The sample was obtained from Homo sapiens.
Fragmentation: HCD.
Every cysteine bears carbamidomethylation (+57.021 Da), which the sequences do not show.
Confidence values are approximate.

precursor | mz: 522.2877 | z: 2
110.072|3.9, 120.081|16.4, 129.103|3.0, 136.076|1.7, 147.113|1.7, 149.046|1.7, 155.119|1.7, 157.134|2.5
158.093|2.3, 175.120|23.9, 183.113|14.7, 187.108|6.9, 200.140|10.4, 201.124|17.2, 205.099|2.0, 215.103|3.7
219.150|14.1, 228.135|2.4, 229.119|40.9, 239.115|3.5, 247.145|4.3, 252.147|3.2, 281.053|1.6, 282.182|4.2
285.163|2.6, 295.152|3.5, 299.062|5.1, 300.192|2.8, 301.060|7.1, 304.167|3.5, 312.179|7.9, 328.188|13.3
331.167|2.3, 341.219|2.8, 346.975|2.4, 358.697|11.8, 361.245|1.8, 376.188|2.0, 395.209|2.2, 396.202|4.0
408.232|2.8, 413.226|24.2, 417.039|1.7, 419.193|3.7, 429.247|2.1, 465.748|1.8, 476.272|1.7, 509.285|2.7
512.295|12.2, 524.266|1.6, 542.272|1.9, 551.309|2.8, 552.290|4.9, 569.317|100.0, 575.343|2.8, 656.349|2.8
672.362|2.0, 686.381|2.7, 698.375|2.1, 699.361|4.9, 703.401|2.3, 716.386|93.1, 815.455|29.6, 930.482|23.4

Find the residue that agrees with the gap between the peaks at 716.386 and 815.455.
The match is valine (V): gap 99.069, residue mass 99.068.

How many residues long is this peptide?
Length: 9 residues.

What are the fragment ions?
y1 +R (175.120); y2 +H (312.179); y3 +T (413.226); y4 +V (512.295); y5 +G (569.317); y5++ (285.163); y6 +F (716.386); y6++ (358.697); y7 +V (815.455); y7++ (408.232); y8 +D (930.482); y8++ (465.748); b2 +ID (229.119); b3 +V (328.188); y1-NH3 (158.093); y2-NH3 (295.152); y3-NH3 (396.202); y5-H2O (551.309); y5-NH3 (552.290); y6-H2O (698.375); y6-NH3 (699.361); a2 (201.124); a3 (300.192); DV-CO internal (187.108); FG internal (205.099); DV internal (215.103); VF-CO internal (219.150); TH internal (239.115); VF internal (247.145); VFG internal (304.167); DVFG internal (419.193); immonium H (110.072); immonium F (120.081)

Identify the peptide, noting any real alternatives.
IDVFGVTHR
Probability correct: 0.99

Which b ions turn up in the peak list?
b2 and b3.

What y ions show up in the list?
y1, y2, y3, y4, y5, y6, y7 and y8.